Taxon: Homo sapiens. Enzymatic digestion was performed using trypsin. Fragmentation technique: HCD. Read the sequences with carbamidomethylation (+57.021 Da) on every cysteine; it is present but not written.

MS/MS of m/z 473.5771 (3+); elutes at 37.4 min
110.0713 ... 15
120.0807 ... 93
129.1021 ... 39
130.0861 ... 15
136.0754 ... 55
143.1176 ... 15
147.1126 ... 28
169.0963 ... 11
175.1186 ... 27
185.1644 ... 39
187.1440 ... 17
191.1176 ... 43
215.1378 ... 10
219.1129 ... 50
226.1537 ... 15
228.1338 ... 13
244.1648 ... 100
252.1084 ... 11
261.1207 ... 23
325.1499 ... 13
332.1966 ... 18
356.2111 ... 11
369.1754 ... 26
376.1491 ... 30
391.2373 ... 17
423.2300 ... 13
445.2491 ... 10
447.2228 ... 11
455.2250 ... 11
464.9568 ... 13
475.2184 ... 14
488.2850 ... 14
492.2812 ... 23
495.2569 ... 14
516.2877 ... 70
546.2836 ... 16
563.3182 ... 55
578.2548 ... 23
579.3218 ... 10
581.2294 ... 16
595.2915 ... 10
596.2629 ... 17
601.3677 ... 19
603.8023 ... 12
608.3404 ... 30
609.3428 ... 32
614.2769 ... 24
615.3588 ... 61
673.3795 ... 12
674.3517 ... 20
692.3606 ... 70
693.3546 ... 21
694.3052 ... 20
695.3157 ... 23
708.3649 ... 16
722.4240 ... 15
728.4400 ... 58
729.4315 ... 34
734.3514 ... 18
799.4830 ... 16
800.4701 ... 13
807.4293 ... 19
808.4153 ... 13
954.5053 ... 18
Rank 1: PAAESTGLEATFPK
Posterior probability: 0.99
Could also be: none
Modifications: none
Error: +0.4 ppm
Matched intensity: 34%
Species: Homo sapiens
Observed mass: 1417.709 Da
Residues whose order the peaks leave open: P1-A2, A3-E4, S5-G7
Labelled peaks: Imm-F (120.0807) | y1-H2O (129.1021) | y1-NH3 (130.0861) | y1 (147.1126) | b2 (169.0963) | y2-H2O (226.1537) | y2 (244.1648) | b4 (369.1754) | y3 (391.2373) | y4 (492.2812) | y5 (563.3182) | b7-H2O (596.2629) | b7 (614.2769) | y6-H2O (674.3517) | y6 (692.3606)